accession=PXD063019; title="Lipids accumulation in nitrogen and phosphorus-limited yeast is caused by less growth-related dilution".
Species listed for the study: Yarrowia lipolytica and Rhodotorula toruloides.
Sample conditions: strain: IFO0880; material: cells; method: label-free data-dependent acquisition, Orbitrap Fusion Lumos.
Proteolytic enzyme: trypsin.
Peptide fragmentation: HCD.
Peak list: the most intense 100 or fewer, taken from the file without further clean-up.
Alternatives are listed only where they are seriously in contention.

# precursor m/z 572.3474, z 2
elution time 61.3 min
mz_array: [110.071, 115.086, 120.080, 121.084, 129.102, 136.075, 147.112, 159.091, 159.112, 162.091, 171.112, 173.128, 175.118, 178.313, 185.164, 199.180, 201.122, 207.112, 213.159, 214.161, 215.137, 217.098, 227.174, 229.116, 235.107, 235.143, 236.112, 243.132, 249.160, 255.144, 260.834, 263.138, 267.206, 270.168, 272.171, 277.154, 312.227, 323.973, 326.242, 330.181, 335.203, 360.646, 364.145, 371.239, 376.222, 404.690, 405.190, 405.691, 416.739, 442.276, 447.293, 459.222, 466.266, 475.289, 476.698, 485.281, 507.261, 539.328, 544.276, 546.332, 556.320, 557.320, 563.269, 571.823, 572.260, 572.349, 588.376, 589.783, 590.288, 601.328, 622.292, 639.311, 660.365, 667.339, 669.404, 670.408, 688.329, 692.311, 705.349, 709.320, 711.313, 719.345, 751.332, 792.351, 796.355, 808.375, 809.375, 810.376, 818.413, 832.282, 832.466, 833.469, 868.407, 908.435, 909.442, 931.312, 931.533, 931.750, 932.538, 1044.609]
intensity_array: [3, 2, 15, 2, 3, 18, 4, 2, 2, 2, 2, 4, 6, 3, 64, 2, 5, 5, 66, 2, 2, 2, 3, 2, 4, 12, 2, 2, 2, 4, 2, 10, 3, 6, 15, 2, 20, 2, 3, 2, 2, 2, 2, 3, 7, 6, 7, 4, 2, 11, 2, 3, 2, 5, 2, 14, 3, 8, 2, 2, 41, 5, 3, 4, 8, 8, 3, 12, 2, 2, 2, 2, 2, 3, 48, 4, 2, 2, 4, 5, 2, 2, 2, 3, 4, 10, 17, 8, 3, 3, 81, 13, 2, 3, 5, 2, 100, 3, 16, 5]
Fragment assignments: y1 +R at 175.118; y2 +P at 272.171; y3 +V at 371.239; y4 +N at 485.281; y5 +A at 556.320; y6 +L at 669.404; y6++ at 335.203; y7 +Y at 832.466; y7++ at 416.739; y8 +V at 931.533; y8++ at 466.266; y9 +I at 1044.609; b2 +VI at 213.159; b3 +V at 312.227; b4 +Y at 475.289; b5 +L at 588.376; y2-NH3 at 255.144; a2 at 185.164; a4 at 447.293; precursor++ at 572.349; VY-CO internal at 235.143; YL-CO internal at 249.160; VY internal at 263.138; YL internal at 277.154; IVY internal at 376.222; Imm-Y at 136.075; b2 M+1 at 214.161; y5 M+1 at 557.320; y6 M+1 at 670.408; y7 M+1 at 833.469; y8 M+1 at 932.538
Peptide candidates:
1. VIVYLANVPR [almost certain, 99%]
PTMs: none; Calculated mass: 1142.6812 Da; Matched intensity: 69%; Neutral mass: 1142.680 Da